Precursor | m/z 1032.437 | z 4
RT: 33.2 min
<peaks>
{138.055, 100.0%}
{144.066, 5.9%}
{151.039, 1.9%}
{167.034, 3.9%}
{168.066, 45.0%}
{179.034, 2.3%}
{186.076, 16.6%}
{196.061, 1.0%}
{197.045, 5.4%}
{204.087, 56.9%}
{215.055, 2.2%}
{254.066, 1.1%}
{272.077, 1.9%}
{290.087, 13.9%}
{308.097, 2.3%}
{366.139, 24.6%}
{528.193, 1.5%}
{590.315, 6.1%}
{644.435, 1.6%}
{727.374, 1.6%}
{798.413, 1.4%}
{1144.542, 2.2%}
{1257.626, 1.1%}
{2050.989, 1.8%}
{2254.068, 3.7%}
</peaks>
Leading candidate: SSLN[+2074.7094]QTYIC[+57.0215]SVAHPASSTK picked at isotope +1 [very likely]
Modified residues: an N-glycan of composition HexNAc4Hex4NeuGc2 on N4 and carbamidomethylation on C9
Elemental formula: C164H265N31O89S
Matched intensity: 93%
Backbone bonds with an ion: 5 of 18
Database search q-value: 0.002
Measured neutral mass: 4125.719 Da (M+1 peak)
Stretches of unproven order: S1-Y7, C9-V11, P14-K19
Assigned peaks: ox HexNAc fragment (138.055) | ox HexNAc fragment (144.066) | ox HexNAc-2H2O (168.066) | ox HexNAc-H2O (186.076) | ox HexNAc (204.087) | ox NeuGc-H2O (290.087) | ox NeuGc (308.097) | ox HexHexNAc (366.139) | ox Hex2HexNAc (528.193) | y6 (590.315) | y7 (727.374) | y8 (798.413) | y11 (1144.542) | y12 (1257.626) | Y0 (2050.989) | Y1 (2254.068)

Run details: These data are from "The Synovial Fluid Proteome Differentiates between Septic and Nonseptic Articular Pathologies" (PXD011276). In terms of species, the sample is from Equus caballus. Sample conditions: material: synovial fluid; health: healthy; collection: post mortem, abattoir; extract: ProteoMiner low-abundance protein enrichment, on-bead tryptic digest. Proteolysis: trypsin. Mass spectrometer: Q Exactive.